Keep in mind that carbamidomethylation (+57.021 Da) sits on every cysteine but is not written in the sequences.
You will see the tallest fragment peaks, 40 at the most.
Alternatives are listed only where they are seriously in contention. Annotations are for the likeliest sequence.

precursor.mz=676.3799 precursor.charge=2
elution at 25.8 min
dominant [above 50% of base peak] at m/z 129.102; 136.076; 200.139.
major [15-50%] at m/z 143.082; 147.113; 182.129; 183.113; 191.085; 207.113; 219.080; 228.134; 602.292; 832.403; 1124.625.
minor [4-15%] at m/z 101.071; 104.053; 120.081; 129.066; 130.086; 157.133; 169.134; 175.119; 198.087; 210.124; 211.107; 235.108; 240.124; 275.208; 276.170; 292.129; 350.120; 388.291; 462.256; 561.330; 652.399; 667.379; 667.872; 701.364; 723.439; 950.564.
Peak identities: [(147.11, "y1"), (275.21, "y2"), (388.29, "y3"), (652.40, "y5"), (723.44, "y6"), (950.56, "y9"), (1124.63, "y11"), (228.13, "b2"), (129.10, "y1-H2O"), (130.09, "y1-NH3"), (210.12, "b2-H2O"), (211.11, "b2-NH3"), (101.07, "a1"), (200.14, "a2"), (667.38, "parent-H2O^2+"), (667.87, "parent-NH3^2+"), (136.08, "immonium Y")]
Peptide call: QVSSGGLATYLKK
Confidence: 99%
Modified residues: none
Elemental formula: C60H102N16O19
Precursor mass error: -4.0 ppm
Bonds covered: 7 of 12
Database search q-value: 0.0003
Protein: Complement C1q subcomponent subunit C (c1qc, A0ABM3CI90)
Location: 198-210
Observed mass: 1350.745 Da

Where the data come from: The analysed material came from Salmo salar. Experimental condition: material: blood serum. Protease: trypsin. Acquisition details: instrument Q Exactive, fragmentation HCD.